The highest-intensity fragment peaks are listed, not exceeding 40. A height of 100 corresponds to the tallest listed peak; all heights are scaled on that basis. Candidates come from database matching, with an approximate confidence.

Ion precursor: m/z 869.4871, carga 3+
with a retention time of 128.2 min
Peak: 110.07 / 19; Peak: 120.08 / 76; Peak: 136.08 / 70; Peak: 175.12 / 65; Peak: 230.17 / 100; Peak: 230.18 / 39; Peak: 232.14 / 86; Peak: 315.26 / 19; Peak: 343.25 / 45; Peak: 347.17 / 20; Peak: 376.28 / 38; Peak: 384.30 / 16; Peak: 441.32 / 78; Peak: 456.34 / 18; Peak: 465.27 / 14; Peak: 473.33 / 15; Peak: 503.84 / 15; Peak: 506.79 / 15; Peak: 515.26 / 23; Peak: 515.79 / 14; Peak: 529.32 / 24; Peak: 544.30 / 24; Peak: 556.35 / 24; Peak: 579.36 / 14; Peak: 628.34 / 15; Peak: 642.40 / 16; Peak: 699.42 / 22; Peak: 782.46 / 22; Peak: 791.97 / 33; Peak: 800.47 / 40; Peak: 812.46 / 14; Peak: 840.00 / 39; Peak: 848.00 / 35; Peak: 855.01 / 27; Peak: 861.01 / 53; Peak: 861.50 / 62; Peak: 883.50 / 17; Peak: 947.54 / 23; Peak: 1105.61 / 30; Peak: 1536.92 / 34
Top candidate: (+229.16)-ALDLGTFTGYSALALALALPADGR
How sure: 98%
Formula: C116[13C]4H193N28[15N]O35; Monoisotopic mass: 2605.4318 Da; Backbone bonds with an ion: 13 of 23; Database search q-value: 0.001; Source protein: Catechol O-methyltransferase domain-containing protein 1 (COMTD1, Q86VU5); Location: 106-129; Species: Homo sapiens; Order taken from the database: A1-D3, T8-G9, Y10-L15, L17-A18, P20-A21
Interpreted peaks: 175.12 is y(1); 232.14 is y(2); 347.17 is y(3); 515.26 is y(5); 628.34 is y(6); 812.46 is y(8); 883.50 is y(9); 529.32 is b(3); 642.40 is b(4); 699.42 is b(5); 800.47 is b(6); 947.54 is b(7); 1105.61 is b(9); 782.46 is b(6)-H2O; 120.08 is imm(F); 136.08 is imm(Y); 230.17 is cleaved tag

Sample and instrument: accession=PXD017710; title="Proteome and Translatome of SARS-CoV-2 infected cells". Source organism: Homo sapiens. Experimental condition: run type: fraction series; material: cells; fraction: 8. Proteins were digested with trypsin. Instrument = Q Exactive HF; fragmentation = HCD.